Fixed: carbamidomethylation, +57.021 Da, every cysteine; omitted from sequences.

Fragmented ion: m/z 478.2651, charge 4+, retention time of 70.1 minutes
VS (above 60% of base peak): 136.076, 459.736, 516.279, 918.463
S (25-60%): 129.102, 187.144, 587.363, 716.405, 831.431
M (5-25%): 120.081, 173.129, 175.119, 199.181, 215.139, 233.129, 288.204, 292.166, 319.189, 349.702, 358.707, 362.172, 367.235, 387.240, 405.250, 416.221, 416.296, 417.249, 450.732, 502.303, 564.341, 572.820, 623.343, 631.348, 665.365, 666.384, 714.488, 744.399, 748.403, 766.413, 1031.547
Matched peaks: 136.076 is immonium Y; 175.119 is y1; 187.144 is int(TL-CO); 215.139 is int(TL); 288.204 is y2; 292.166 is b2; 349.702 is y6-H2O^2; 358.707 is y6^2; 362.172 is int(PYT); 387.240 is b3-H2O; 405.250 is b3; 416.221 is y7^2; 416.296 is y3; 450.732 is y8-H2O^2; 459.736 is y8^2; 502.303 is b4; 516.279 is y9^2; 572.820 is y10^2; 587.363 is y5; 623.343 is y11^2; 665.365 is b5; 716.405 is y6; 744.399 is y13-H2O^2; 748.403 is b6-H2O; 766.413 is b6; 831.431 is y7; 918.463 is y8; 1031.547 is y9
Peptide: YKLPYTLLSDEGNKIR (confident)
Elemental formula: C87H140N22O26; Precursor mass error: +0.2 ppm; Matched intensity: 83%; Observed mass: 1909.031 Da; Order taken from the database: Y1-K2, G12-N13

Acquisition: organism=Lathyrus oleraceus. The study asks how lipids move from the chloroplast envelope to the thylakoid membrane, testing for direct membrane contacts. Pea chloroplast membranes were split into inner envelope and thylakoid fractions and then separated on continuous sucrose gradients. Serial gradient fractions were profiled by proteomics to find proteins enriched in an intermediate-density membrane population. The sample: material: chloroplast membrane fraction; extract: sucrose gradient membrane fraction, in-gel tryptic digest. The protein sample was treated with trypsin for digestion. Which instrument? Orbitrap Eclipse.